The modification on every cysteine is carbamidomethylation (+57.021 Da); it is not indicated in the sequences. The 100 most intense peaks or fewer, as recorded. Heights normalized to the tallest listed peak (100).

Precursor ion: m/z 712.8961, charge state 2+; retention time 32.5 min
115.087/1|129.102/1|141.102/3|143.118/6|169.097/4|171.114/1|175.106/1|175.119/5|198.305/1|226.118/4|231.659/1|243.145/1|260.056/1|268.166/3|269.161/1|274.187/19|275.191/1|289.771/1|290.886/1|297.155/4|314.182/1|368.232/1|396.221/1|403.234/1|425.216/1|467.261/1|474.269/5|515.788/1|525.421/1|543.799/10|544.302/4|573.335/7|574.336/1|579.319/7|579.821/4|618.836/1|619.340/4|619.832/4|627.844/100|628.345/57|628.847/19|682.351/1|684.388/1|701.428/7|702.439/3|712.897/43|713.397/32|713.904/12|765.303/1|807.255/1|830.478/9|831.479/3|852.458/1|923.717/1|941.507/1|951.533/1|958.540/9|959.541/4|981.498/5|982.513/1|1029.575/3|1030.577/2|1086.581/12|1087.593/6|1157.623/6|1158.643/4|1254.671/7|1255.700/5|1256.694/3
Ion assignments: 175.119 = y1, 274.187 = y2, 403.234 = y3, 474.269 = y4, 573.335 = y5, 701.428 = y6, 830.478 = y7, 958.540 = y8, 1029.575 = y9, 1086.581 = y10, 543.799 = y10^2+, 1157.623 = y11, 579.319 = y11^2+, 1254.671 = y12, 627.844 = y12^2+, 684.388 = y13^2+, 171.114 = b2, 268.166 = b3, 396.221 = b5, 467.261 = b6, 852.458 = b9, 951.533 = b10, 941.507 = y8-17, 618.836 = y12-18^2+, 619.340 = y12-17^2+, 143.118 = a2, 368.232 = a5, 712.897 = precursor^2+, 141.102 = PA-28 internal, 169.097 = PA internal, 226.118 = PAG internal, 297.155 = PAGA internal, 425.216 = PAGAQ internal, 275.191 = y2 iso1, 544.302 = y10^2+ iso1, 574.336 = y5 iso1, 579.821 = y11^2+ iso1, 628.345 = y12^2+ iso1, 628.847 = y12^2+ iso2, 713.397 = precursor^2+ iso1, 713.904 = precursor^2+ iso2, 831.479 = y7 iso1, 959.541 = y8 iso1, 1030.577 = y9 iso1, 1087.593 = y10 iso1
Matches:
1. GLPAGAQEKVAEVR: very high
Mods: none
Calculated monoisotopic mass: 1423.7783 Da
Share of listed intensity explained: 92%
Cleavages seen: 13 of 13
Source protein: Perilipin-5 (PLIN5, Q00G26)
Observed mass: 1423.778 Da
Order taken from the database: none

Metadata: Species sampled: Homo sapiens. The digesting enzyme was trypsin. Fragment ions were generated by HCD.